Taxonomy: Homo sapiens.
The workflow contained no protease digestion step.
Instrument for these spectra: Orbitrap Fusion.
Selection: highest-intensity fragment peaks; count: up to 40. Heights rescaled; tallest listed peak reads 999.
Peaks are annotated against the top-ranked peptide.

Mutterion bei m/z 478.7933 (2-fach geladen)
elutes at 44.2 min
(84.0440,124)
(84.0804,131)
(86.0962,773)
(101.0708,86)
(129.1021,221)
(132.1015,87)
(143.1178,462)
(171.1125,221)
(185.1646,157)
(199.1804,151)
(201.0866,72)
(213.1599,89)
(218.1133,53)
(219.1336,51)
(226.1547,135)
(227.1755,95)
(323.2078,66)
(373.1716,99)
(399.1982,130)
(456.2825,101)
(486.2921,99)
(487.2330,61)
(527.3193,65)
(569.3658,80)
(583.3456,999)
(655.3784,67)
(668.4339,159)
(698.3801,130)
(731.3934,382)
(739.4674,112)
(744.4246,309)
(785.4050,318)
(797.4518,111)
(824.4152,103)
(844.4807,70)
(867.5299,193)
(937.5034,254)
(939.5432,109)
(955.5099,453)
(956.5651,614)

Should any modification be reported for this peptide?
No, nothing to report.

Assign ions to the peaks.
218.1133 is y2 +QA, 744.4246 is y7, 213.1599 is b2 +IV, 456.2825 is b4 +KD, 569.3658 is b5 +L, 668.4339 is b6 +V, 739.4674 is b7 +A, 867.5299 is b8 +Q, 201.0866 is y2-NH3, 185.1646 is a2, 84.0440 is imm Q-NH3, 84.0804 is imm K-NH3, 86.0962 is imm L/I, 101.0708 is imm Q

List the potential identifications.
IVKDLVAQA
Confidence: 99%

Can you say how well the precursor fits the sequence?
The computed m/z is 478.7924; the error is therefore +1.9 ppm.

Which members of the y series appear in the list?
y2 and y7.

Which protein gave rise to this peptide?
Metastasis-associated protein MTA2 (MTA2, O94776), residues 520 to 528.